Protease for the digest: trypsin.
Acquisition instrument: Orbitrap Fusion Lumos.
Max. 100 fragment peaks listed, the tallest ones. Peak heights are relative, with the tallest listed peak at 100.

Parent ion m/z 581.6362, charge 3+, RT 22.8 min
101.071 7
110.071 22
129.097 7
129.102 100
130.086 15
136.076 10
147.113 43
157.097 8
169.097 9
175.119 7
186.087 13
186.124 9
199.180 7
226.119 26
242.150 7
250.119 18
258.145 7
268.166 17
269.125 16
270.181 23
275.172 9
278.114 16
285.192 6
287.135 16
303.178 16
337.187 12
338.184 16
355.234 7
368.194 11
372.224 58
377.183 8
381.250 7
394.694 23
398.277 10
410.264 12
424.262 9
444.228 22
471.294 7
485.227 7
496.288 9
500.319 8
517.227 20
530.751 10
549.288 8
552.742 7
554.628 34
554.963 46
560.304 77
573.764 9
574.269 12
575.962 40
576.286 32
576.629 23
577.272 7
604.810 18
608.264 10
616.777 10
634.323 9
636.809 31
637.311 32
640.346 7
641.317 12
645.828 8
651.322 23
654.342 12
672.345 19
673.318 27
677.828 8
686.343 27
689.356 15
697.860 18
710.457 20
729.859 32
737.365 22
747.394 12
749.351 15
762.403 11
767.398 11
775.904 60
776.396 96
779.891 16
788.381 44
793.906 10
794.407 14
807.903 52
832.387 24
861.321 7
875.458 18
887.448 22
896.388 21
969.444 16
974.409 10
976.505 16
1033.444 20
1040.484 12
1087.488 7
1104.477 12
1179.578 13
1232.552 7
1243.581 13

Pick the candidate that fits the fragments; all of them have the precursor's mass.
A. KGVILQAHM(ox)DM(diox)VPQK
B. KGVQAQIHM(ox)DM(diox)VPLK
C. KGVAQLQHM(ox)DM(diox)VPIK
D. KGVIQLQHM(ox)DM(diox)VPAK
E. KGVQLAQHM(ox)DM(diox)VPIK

A = KGVILQAHM(ox)DM(diox)VPQK. Matched b and y ions per candidate: 23 for A, 5 for B, 6 for C, 9 for D and 6 for E.

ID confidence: 90%
Interpreted peaks:
101.071	Q immonium
110.071	H immonium
129.102	y1-H2O
130.086	y1-NH3
147.113	y1
169.097	b2-NH3
186.124	b2
258.145	y2-NH3
268.166	b3-NH3
270.181	int. GVI
275.172	y2
285.192	b3
355.234	int. ILQ
372.224	y3
381.250	b4-NH3
398.277	b4
424.262	b8++
471.294	y4
485.227	y8-CH4SO++
517.227	y8++
552.742	y9++
560.304	precursor-CH4SO+++
575.962	precursor-NH3+++
608.264	y10-NH3++
616.777	y10++
634.323	y5
636.809	b11++
637.311	b11++ isotope
641.317	y11-CH4SO++
673.318	y11++
677.828	b12-NH3++
686.343	b12++
697.860	y12-CH4SO++
710.457	b7
729.859	y12++
749.351	y6
775.904	y14-CH4SO++
807.903	y14++
832.387	y7-CH4SO
896.388	y7
969.444	y8-CH4SO
1033.444	y8
1040.484	y9-CH4SO
1104.477	y9
1232.552	y10